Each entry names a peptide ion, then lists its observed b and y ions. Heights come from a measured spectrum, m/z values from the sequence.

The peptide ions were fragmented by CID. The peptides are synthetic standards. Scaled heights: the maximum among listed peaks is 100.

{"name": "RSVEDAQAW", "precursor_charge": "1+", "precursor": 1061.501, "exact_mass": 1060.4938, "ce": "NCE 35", "peak_mz": [472.251, 587.278, 658.315, 786.374, 857.411], "h": [17, 100, 5, 8, 14], "ann": ["b4", "b5", "b6", "b7", "b8"]}

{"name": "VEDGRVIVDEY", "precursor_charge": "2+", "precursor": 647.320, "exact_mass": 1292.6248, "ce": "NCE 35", "peak_mz": [229.118, 311.124, 328.672, 344.145, 401.167, 426.151, 434.748, 492.261, 525.219, 533.264, 557.268, 597.786, 638.303, 656.336, 737.372, 769.420, 868.489, 893.473, 950.494, 983.516, 1065.521, 1112.558, 1194.564], "h": [4, 6, 1, 11, 2, 27, 2, 9, 29, 2, 80, 4, 16, 8, 3, 65, 100, 1, 4, 30, 18, 20, 1], "ann": ["b2", "y2", "b6 2+", "b3", "b4", "y3", "b8 2+", "b9 2+", "y4", "y9 2+", "b5", "y10 2+", "y5", "b6", "y6", "b7", "b8", "y7", "y8", "b9", "y9", "b10", "y10"]}

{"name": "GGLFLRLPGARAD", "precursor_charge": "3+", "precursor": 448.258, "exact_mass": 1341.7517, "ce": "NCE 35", "peak_mz": [228.134, 293.651, 322.698, 350.193, 375.203, 379.240, 427.766, 428.243, 432.220, 484.785, 488.287, 489.242, 558.320, 586.294, 614.862, 644.388, 699.378, 757.472], "h": [14, 39, 4, 3, 13, 32, 8, 31, 3, 75, 6, 9, 100, 28, 6, 7, 1, 11], "ann": ["b3", "y6 2+", "b6 2+", "y7 2+", "b4", "b7 2+", "b8 2+", "y8 2+", "y4", "y9 2+", "b5", "y5", "y10 2+", "y6", "y11 2+", "b6", "y7", "b7"]}

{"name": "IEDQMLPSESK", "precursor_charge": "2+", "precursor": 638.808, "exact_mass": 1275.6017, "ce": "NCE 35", "peak_mz": [234.145, 243.134, 358.161, 450.219, 486.219, 517.745, 547.272, 582.266, 617.260, 660.356, 730.344, 791.397, 827.397, 919.455, 1034.482, 1043.471, 1163.525], "h": [4, 10, 5, 3, 7, 3, 100, 4, 24, 35, 46, 19, 2, 8, 45, 6, 3], "ann": ["y2", "b2", "b3", "y4", "b4", "y9 2+", "y5", "y10 2+", "b5", "y6", "b6", "y7", "b7", "y8", "y9", "b9", "y10"]}

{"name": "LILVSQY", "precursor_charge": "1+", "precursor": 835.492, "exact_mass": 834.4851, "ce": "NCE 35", "peak_mz": [310.140, 340.259, 397.172, 439.328, 496.240, 526.360, 609.324, 654.419, 722.408], "h": [7, 20, 14, 30, 21, 22, 37, 100, 3], "ann": ["y2", "b3", "y3", "b4", "y4", "b5", "y5", "b6", "y6"]}